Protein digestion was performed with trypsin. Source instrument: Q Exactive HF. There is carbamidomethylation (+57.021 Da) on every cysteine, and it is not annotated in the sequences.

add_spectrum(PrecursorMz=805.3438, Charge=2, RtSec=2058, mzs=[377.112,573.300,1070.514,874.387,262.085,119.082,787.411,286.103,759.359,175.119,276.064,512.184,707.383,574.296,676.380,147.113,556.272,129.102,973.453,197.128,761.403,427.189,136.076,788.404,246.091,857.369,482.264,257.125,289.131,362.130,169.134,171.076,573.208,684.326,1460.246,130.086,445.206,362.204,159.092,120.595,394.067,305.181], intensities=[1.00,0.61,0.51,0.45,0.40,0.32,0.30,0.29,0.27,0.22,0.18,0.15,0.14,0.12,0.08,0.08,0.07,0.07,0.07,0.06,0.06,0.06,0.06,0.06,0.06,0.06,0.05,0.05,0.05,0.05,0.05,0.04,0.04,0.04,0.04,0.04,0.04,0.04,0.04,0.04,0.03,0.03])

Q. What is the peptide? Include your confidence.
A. TCDYPVN[Deamidated]GEPNSQK
Estimated confidence: 99%
Other contenders: none in contention

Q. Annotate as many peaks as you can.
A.
- b_3, 377.11
- y_5, 573.30
- y_10, 1070.51
- y_8, 874.39
- b_2, 262.09
- y_7, 759.36
- internal CD, 276.06
- y_1, 147.11
- y_5-NH3, 556.27
- y_1-H2O, 129.10
- y_9, 973.45
- internal PV, 197.13
- internal PNSQ, 427.19
- immonium Y, 136.08
- y_8-NH3, 857.37
- internal PV-CO, 169.13
- y_6-H2O, 684.33
- y_1-NH3, 130.09
- y_3, 362.20

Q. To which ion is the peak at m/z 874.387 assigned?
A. The identity of the m/z 874.387 peak is y_8: the last 8 residues (NGEPNSQK), charge 1+.

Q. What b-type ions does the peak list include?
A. b2 and b3.

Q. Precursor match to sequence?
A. +0.3 ppm, based on a calculated m/z of 805.3436.